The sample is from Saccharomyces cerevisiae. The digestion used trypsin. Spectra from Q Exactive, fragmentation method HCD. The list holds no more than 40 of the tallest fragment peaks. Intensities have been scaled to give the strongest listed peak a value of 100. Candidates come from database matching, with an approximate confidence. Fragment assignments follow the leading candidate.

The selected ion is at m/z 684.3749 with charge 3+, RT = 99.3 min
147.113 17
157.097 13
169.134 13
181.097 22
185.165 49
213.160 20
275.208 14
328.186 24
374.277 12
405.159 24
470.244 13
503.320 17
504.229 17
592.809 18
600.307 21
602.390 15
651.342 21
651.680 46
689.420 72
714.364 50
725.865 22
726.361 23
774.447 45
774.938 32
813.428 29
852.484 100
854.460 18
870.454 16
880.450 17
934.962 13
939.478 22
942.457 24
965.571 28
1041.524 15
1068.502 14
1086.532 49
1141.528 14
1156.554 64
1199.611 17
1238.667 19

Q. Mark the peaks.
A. y1 +K 147.113 | y2 +K 275.208 | y3 +V 374.277 | y4 +E 503.320 | y5 +V 602.390 | y6 +S 689.420 | y7 +Y 852.484 | y8 +L 965.571 | y11 +GSE 1238.667 | y14++ +PLV 774.447 | y15++ +C(cam) 854.460 | y17+++ +PF 651.342 | b4 504.229 | b6 +PL 714.364 | b7 +V 813.428 | b8 +G 870.454 | b10 +SE 1086.532 | b11 +L 1199.611 | b9-H2O 939.478 | a2 169.134 | internal-VG 157.097 | internal-LV-CO 185.165 | internal-LV 213.160 | internal-VEV 328.186 | internal-PFC(cam) 405.159 | internal-C(cam)PLV 470.244 | y17+++ isotope 651.680

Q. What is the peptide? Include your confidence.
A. VPFC(cam)PLVGSELYSVEVKK (0.90)